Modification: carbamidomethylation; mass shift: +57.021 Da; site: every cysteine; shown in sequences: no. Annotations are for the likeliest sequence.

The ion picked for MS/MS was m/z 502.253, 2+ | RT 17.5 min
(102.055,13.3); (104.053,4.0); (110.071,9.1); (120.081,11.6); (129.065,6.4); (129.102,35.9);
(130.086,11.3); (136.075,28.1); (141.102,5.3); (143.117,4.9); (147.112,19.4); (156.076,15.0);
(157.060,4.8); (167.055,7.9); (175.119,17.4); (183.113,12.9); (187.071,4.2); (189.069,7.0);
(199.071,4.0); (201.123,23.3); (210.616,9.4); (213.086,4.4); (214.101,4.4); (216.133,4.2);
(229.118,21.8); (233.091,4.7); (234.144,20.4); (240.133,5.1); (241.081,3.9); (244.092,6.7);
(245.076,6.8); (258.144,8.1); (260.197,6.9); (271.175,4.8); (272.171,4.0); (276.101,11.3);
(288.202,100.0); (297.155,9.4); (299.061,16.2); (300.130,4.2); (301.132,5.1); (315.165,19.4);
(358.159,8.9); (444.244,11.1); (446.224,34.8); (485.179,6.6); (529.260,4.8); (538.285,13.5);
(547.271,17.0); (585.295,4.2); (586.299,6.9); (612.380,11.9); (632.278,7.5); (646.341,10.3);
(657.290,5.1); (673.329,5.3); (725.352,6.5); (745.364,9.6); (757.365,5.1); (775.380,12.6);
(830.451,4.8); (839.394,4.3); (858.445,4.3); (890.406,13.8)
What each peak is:
147.112 y1 +K
234.144 y2 +S
446.224 y4 +PD
547.271 y5 +T
646.341 y6 +V
775.380 y7 +E
890.406 y8 +D
229.118 b2 +LD
358.159 b3 +E
129.102 y1-H2O
130.086 y1-NH3
216.133 y2-H2O
529.260 y5-H2O
757.365 y7-H2O
201.123 a2
102.055 imm(E)
Rank 1: LDEVTPDSK (near certain)
Chemical formula: C42H70N10O18; Monoisotopic mass: 1002.4870 Da; Explained intensity: 35%; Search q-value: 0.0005; Source protein: Nesprin-1-like (LOC116308019, A0A6P8J3K3); Measured neutral mass: 1002.491 Da; Order not shown by the fragments: P6-D7

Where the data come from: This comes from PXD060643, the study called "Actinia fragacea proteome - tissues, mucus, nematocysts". Sample origin: Actinia fragacea. Conditions of this sample: material: nematocysts; extract: SDT buffer protein extract, trypsin digest. The proteins underwent trypsin digestion. Note that the instrument was Q Exactive HF.